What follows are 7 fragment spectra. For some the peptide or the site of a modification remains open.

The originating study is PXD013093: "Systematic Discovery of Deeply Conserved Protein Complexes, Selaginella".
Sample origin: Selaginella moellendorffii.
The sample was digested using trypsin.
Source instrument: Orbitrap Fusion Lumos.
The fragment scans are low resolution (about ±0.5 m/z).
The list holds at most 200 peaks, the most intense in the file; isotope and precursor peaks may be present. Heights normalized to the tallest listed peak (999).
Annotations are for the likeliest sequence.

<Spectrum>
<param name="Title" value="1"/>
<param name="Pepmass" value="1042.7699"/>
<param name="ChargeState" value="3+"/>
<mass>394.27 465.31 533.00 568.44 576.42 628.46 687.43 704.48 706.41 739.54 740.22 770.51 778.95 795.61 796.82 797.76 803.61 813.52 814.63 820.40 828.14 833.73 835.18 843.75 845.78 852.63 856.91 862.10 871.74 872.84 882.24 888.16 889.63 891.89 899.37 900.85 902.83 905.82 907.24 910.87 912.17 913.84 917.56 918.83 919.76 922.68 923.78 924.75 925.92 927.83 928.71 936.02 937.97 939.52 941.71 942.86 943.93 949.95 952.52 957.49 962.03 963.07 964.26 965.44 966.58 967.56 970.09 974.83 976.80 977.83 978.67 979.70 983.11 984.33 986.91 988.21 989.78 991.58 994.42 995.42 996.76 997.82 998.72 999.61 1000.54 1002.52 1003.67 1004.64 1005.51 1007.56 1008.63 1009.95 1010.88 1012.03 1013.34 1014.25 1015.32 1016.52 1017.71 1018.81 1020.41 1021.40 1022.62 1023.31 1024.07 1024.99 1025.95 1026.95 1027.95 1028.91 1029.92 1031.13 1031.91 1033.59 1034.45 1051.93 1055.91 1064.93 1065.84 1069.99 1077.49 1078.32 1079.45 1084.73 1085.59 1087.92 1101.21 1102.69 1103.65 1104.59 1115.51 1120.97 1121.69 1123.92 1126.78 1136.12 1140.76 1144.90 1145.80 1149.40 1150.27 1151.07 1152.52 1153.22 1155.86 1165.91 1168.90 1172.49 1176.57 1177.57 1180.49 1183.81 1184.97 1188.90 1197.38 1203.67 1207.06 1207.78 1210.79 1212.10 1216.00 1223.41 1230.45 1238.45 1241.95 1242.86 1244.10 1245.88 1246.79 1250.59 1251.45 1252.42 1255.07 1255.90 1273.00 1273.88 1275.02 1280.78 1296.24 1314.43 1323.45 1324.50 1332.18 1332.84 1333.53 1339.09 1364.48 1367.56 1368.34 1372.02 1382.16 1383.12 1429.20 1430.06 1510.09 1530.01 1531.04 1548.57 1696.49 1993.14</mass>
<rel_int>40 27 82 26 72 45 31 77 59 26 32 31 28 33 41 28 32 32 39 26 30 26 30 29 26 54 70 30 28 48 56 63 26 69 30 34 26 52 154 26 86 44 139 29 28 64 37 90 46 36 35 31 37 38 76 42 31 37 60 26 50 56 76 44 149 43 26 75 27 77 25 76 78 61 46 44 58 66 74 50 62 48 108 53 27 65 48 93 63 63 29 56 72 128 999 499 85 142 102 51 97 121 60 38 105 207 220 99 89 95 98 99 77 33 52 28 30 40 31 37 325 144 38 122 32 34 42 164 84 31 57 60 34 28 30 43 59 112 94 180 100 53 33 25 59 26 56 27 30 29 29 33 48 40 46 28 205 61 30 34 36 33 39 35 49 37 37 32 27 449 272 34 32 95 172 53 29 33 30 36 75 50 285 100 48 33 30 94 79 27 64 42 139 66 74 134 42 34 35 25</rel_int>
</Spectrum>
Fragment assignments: {"1013.34": "y19(2+) or b10-H2O", "1149.40": "y23(2+)", "907.24": "y17(2+)", "1367.56": "y27(2+)", "1004.64": "y29(3+) or y19-NH3(2+)", "912.17": "y27(3+)", "533.00": "y9(2+)", "394.27": "b3", "1314.43": "b13", "465.31": "b4"}
Candidate: DDYAYSDGSGAPDTGEDFGAAPDIDHTNPR
Reliability: more likely than not, 70%
Also possible: another sequence or form (less likely, 30%)

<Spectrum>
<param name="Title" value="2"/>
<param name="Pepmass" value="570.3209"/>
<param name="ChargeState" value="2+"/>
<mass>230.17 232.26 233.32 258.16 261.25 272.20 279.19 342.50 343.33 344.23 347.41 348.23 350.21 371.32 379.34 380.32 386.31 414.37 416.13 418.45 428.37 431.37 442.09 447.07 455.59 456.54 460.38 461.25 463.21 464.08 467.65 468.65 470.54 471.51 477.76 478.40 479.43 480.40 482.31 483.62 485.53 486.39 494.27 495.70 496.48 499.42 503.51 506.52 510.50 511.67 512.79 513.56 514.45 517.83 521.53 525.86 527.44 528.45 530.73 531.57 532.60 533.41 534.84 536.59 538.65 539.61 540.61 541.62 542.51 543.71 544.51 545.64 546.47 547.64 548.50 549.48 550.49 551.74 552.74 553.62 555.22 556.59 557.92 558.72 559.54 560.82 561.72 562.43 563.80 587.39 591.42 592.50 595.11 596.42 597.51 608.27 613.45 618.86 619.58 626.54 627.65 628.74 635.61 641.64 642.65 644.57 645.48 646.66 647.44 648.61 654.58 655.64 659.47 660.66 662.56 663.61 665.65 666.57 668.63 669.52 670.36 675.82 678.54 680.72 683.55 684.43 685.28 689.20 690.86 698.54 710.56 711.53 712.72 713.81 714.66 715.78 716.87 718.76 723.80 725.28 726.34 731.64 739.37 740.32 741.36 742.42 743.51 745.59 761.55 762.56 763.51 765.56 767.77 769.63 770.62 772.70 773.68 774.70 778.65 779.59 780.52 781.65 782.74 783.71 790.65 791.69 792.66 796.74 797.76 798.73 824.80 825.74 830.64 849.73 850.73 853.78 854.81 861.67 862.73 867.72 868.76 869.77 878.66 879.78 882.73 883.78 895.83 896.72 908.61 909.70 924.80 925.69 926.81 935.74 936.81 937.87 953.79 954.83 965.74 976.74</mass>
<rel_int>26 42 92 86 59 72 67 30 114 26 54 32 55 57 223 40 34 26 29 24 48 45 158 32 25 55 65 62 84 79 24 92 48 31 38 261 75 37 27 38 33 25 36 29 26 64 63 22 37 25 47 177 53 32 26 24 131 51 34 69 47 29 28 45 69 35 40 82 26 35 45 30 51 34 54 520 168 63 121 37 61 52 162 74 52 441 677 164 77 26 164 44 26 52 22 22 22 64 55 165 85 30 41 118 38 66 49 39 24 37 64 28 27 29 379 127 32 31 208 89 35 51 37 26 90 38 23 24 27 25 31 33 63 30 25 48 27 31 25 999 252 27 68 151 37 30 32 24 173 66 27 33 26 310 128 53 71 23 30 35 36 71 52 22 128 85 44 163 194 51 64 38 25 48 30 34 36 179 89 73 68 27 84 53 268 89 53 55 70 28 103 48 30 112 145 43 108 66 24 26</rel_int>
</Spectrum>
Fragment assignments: nothing assigned
Candidate: unknown

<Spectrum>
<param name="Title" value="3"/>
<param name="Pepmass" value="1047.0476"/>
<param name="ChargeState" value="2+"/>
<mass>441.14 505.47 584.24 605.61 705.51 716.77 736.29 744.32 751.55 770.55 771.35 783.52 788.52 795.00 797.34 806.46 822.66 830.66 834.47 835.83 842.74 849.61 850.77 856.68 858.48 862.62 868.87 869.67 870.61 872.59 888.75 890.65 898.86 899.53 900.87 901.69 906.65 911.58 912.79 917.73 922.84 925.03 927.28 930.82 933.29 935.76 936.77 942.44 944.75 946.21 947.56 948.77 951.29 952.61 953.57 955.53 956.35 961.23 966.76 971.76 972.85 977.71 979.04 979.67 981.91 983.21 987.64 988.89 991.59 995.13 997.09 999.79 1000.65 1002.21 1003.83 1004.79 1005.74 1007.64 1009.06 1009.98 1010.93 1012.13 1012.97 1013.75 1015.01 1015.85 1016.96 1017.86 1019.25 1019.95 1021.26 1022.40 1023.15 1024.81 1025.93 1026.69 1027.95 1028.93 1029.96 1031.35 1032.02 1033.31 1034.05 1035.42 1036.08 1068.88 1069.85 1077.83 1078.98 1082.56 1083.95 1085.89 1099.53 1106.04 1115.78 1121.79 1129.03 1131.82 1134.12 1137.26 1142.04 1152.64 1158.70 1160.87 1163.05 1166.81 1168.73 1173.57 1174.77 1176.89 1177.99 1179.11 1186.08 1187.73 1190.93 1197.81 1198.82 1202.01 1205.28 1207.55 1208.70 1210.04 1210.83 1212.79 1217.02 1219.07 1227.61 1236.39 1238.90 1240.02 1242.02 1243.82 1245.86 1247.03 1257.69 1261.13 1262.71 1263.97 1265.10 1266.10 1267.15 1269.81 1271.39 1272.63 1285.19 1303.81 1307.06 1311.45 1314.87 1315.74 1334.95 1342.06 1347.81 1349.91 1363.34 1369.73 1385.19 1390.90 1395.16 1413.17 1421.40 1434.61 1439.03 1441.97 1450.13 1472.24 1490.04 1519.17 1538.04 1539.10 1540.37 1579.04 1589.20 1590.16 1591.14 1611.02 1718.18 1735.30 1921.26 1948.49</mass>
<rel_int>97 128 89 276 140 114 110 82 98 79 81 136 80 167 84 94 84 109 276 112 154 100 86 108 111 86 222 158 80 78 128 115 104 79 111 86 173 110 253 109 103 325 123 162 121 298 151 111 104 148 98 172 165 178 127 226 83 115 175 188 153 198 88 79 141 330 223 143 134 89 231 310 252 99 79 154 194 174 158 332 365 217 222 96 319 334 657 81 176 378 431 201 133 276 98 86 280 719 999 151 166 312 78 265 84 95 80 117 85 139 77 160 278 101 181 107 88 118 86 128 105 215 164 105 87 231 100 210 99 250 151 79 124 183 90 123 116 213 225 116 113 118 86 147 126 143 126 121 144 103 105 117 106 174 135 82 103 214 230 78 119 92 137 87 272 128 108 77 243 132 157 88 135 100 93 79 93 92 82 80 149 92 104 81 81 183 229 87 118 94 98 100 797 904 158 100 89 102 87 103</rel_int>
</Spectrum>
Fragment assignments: nothing assigned
Candidate: none found

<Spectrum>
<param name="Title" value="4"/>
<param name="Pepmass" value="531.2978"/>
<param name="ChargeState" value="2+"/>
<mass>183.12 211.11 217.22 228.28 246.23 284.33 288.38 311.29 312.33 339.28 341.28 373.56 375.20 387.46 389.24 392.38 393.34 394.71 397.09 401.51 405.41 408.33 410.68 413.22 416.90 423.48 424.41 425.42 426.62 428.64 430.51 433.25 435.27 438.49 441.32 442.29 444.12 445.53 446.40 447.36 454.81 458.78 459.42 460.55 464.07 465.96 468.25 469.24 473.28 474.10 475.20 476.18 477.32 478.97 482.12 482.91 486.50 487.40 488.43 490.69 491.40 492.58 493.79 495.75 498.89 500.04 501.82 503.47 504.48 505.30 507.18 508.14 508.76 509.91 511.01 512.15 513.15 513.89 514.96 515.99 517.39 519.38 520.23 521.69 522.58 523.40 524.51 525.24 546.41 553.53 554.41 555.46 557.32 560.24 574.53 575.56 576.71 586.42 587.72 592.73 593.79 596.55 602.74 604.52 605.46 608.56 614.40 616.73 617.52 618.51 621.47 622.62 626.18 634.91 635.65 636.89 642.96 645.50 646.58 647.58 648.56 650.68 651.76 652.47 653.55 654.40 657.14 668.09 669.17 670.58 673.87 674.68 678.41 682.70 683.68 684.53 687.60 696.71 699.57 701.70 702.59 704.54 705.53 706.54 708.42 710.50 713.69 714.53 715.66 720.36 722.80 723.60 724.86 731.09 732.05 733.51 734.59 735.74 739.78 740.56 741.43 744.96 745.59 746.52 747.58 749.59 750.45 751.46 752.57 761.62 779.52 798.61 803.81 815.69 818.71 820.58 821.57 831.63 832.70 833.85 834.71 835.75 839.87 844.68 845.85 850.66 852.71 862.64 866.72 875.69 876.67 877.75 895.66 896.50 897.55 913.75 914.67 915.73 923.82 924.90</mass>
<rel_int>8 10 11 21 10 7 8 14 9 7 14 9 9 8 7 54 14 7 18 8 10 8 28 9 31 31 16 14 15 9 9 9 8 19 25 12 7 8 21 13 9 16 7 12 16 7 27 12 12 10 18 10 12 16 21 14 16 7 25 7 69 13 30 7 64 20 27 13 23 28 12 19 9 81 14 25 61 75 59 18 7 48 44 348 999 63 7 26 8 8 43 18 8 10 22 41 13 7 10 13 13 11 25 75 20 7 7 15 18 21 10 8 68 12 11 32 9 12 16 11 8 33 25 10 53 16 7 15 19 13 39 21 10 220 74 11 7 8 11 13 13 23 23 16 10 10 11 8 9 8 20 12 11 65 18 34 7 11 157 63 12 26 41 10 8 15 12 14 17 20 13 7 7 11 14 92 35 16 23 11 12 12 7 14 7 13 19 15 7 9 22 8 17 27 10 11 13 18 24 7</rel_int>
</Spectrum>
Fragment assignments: nothing assigned
Candidate: no peptide assigned

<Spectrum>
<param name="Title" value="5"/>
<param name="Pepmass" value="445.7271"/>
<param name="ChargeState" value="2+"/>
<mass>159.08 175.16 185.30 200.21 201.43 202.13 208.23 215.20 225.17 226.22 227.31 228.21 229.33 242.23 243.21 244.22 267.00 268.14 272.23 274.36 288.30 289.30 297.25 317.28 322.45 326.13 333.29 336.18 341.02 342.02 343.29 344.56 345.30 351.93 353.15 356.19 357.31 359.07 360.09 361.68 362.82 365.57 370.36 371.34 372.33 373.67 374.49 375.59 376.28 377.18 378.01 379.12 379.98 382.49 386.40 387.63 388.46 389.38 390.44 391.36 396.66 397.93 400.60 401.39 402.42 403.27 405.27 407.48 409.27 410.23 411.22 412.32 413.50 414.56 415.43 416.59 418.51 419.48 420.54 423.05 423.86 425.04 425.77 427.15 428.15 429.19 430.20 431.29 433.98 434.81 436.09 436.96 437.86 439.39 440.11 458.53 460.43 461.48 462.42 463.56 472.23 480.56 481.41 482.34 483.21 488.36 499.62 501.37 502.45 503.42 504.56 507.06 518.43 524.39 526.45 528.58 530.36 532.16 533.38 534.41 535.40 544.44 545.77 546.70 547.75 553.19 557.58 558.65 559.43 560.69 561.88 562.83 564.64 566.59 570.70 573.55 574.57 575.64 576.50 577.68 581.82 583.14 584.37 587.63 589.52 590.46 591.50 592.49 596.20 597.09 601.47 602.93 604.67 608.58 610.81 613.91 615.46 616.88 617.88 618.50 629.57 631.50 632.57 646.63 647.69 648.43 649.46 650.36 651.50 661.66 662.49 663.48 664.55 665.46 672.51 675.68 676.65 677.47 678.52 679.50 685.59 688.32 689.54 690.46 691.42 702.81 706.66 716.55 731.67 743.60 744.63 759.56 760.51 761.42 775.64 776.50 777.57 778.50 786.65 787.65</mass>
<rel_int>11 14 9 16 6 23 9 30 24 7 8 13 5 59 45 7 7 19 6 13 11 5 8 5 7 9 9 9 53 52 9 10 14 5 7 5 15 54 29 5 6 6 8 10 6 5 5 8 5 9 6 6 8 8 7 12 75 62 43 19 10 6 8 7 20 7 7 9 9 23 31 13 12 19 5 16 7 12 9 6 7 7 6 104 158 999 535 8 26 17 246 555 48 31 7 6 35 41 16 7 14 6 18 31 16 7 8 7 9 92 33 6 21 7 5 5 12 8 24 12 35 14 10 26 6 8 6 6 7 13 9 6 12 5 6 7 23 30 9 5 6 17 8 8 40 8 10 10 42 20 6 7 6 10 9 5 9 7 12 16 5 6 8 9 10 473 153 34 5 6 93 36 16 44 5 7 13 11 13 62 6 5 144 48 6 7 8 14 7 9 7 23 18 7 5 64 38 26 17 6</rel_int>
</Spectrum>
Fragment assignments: nothing assigned
Candidate: no confident match

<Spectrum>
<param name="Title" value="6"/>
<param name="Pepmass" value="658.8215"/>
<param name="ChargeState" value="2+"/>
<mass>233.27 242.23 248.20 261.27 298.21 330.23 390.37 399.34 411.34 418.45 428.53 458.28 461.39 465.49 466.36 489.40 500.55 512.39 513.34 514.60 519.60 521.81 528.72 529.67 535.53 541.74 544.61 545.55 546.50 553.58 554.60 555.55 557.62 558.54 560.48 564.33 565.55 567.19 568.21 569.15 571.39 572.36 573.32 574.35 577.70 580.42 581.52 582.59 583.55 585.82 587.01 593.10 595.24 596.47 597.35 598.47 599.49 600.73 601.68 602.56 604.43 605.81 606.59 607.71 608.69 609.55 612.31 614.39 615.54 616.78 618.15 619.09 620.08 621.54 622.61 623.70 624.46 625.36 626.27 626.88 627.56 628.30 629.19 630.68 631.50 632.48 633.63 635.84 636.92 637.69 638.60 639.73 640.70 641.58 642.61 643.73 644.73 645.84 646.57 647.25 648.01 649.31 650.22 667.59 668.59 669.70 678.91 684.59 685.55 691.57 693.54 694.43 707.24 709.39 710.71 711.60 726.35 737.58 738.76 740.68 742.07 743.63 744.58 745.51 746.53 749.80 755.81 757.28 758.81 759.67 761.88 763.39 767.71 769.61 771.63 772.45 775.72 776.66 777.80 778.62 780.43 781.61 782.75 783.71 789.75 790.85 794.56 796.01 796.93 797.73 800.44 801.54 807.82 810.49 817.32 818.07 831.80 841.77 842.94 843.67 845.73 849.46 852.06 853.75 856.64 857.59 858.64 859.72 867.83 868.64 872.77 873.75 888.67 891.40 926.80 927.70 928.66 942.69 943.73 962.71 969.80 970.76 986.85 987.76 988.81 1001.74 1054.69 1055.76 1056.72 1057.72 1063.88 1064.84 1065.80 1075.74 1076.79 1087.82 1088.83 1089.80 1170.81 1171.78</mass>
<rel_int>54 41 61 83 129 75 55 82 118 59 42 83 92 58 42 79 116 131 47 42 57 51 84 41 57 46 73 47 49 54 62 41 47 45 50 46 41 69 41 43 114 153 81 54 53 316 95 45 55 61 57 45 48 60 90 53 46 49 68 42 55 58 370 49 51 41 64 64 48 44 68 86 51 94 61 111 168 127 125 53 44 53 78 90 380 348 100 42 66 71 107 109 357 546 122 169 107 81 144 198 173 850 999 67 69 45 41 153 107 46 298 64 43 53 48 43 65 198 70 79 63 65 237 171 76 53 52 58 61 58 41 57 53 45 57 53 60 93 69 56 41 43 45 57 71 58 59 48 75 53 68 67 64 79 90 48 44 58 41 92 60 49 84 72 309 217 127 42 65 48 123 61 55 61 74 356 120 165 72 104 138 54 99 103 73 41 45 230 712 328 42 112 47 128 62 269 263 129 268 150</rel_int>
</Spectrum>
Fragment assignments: {"650.22": "p-H2O(2+)", "1056.72": "y10", "927.70": "y9", "1057.72": "y10 isotope", "580.42": "y6", "856.64": "y8", "693.54": "y7", "1170.81": "b11", "857.59": "y8 isotope", "737.58": "b6", "624.46": "b5", "1171.78": "b11 isotope", "928.66": "y9 isotope", "581.52": "y6 isotope", "461.39": "b4", "261.27": "b2", "738.76": "b6 isotope", "694.43": "y7 isotope", "596.47": "a5", "465.49": "y5", "390.37": "b3"}
Candidate: FIEAYLDSSGSK
Reliability: more likely than not, 65%
Also possible: another sequence or form (less likely, 35%)

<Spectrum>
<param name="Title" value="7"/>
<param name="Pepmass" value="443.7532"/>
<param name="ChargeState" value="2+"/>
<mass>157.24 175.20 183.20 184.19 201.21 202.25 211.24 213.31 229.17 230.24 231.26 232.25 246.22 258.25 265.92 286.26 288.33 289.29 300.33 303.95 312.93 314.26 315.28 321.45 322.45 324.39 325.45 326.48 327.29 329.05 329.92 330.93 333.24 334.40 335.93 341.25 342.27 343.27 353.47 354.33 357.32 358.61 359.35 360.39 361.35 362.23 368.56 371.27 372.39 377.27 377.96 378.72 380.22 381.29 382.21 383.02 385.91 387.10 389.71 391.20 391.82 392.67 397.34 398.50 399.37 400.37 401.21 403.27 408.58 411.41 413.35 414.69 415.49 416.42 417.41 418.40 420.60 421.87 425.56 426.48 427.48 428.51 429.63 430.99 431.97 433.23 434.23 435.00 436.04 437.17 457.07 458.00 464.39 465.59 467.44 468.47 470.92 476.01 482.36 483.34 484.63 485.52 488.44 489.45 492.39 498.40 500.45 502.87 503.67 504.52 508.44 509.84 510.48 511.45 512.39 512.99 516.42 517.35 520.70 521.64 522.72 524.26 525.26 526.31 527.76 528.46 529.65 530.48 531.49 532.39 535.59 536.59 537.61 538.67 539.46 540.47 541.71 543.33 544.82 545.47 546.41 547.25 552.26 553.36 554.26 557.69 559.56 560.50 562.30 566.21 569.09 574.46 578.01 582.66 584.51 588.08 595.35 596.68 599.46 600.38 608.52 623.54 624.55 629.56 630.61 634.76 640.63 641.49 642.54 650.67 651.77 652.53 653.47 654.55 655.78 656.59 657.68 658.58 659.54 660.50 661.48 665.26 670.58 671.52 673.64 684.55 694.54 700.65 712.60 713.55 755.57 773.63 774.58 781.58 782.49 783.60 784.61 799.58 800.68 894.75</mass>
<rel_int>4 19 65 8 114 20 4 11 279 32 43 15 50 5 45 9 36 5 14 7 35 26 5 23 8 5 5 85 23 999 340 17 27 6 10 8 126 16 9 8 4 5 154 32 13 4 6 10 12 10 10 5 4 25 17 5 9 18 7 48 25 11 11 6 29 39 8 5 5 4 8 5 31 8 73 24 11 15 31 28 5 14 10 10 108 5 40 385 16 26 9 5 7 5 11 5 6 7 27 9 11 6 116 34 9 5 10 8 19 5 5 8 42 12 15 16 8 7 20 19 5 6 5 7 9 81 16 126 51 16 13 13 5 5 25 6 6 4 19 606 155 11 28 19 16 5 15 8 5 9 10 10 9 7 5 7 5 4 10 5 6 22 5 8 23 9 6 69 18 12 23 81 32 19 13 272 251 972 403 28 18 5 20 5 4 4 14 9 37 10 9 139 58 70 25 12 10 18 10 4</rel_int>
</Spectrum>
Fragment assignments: {"658.58": "y6", "545.47": "y5", "659.54": "y6 isotope", "435.00": "p-H2O(2+)", "229.17": "b2", "546.41": "y5 isotope", "359.35": "y3", "773.63": "y7", "342.27": "b3", "488.44": "y4", "201.21": "a2", "528.46": "b5", "774.58": "y7 isotope", "246.22": "y2", "510.48": "b5-H2O", "712.60": "b7", "489.45": "y4 isotope", "360.39": "y3 isotope", "399.37": "b4", "314.26": "a3", "381.29": "b4-H2O", "623.54": "b6-H2O", "529.65": "b5 isotope", "511.45": "b5-H2O isotope", "713.55": "b7 isotope", "624.55": "b6-H2O isotope"}
Candidate: LDLGELAR
Reliability: highly likely, 95%
Mass error: -0.2 ppm
Backbone bonds with an ion: 7 of 7